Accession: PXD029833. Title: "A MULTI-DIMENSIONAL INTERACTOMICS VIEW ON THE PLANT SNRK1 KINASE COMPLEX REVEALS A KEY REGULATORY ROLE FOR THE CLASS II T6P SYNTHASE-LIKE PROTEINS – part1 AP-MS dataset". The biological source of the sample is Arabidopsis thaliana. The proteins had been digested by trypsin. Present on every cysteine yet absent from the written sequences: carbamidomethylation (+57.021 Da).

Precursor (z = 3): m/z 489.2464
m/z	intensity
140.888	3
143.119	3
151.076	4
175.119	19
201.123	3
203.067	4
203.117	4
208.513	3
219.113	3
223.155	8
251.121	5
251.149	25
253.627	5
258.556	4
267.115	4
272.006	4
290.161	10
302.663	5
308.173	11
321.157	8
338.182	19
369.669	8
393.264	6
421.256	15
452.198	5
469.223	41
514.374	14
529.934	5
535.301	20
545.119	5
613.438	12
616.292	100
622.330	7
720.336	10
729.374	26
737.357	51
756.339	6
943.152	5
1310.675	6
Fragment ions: 175.12 (y1 +R), 338.18 (y2 +Y), 469.22 (y3 +M), 616.29 (y4 +F), 729.37 (y5 +I), 251.15 (b2 +HL), 308.17 (b3 +G), 421.26 (b4 +L), 535.30 (b5 +N), 622.33 (b6 +S), 737.36 (b7 +D), 321.16 (y2-NH3), 452.20 (y3-NH3), 290.16 (b3-H2O), 302.66 (b6-H2O^2), 720.34 (b7-NH3), 223.16 (a2), 393.26 (a4), 203.07 (internal-SD)
Top candidate: HLGLNSDIFMYR
P(correct): 0.99
Theoretical neutral mass: 1464.7184 Da | Precursor mass error: -0.7 ppm | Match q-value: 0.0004 | Residues whose order the peaks leave open: H1-L2